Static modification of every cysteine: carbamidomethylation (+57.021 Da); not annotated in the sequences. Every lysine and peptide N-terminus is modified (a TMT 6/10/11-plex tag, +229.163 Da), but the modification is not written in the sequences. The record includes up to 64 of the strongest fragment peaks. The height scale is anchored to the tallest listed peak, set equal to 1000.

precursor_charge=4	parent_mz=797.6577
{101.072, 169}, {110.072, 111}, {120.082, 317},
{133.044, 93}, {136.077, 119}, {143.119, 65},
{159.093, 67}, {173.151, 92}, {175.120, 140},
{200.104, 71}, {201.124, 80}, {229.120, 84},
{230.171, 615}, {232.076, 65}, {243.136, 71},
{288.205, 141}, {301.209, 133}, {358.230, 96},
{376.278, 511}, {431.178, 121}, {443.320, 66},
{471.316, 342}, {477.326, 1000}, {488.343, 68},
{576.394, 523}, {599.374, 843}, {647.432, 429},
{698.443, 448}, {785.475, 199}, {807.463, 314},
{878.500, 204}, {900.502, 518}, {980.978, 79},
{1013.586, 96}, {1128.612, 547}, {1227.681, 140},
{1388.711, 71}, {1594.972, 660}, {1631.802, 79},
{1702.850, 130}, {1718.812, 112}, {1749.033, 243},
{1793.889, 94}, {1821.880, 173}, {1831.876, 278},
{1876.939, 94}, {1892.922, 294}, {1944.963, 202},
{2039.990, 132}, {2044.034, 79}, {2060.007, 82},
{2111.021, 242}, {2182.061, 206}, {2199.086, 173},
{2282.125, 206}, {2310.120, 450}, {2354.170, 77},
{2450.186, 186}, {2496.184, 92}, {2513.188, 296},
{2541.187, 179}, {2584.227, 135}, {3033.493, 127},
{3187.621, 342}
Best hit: AGLQVSDLDVIEANEAFAAQACAVTK with a potassium ion in place of a proton (+37.956 Da); the site is not settled
Posterior probability: 90%
Protein's organism: Cupriavidus necator; Precursor neutral mass: 3186.602 Da
Fragment assignments:
| m/z | ion |
|---|---|
| 101.072 | Imm-Q |
| 120.082 | Imm-F |
| 133.044 | Imm-C(cam) |
| 200.104 | AQ internal |
| 201.124 | VT internal |
| 229.120 | DL internal |
| 230.171 | intact tag |
| 232.076 | AC internal |
| 243.136 | IE internal |
| 301.209 | b1 |
| 358.230 | b2 |
| 376.278 | y1 |
| 431.178 | SDLD internal |
| 443.320 | a3 |
| 471.316 | b3 |
| 477.326 | y2 |
| 576.394 | y3 |
| 599.374 | b4 |
| 647.432 | y4 |
| 698.443 | b5 |
| 785.475 | b6 |
| 807.463 | y5 |
| 878.500 | y6 |
| 900.502 | b7 |
| 980.978 | y16^2 |
| 1013.586 | b8 |
| 1128.612 | b9 |
| 1227.681 | b10 |
| 1718.812 | y14 |
| 1793.889 | a15 |
| 1821.880 | b15 |
| 1892.922 | b16 |
| 2039.990 | b17 |
| 2060.007 | y17 |
| 2111.021 | b18 |
| 2182.061 | b19 |
| 2282.125 | a20 |
| 2310.120 | b20 |
| 2513.188 | a22 |
| 2541.187 | b22 |
| 3187.621 | precursor |

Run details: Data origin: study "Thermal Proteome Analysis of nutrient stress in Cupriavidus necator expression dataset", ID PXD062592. Taxonomy: Cupriavidus necator H16. The sample: strain: H16; material: cells. Digestion of the proteins employed trypsin. Measured on Q Exactive. Processing: isotope clusters collapsed and converted to charge 1; other peaks left as measured.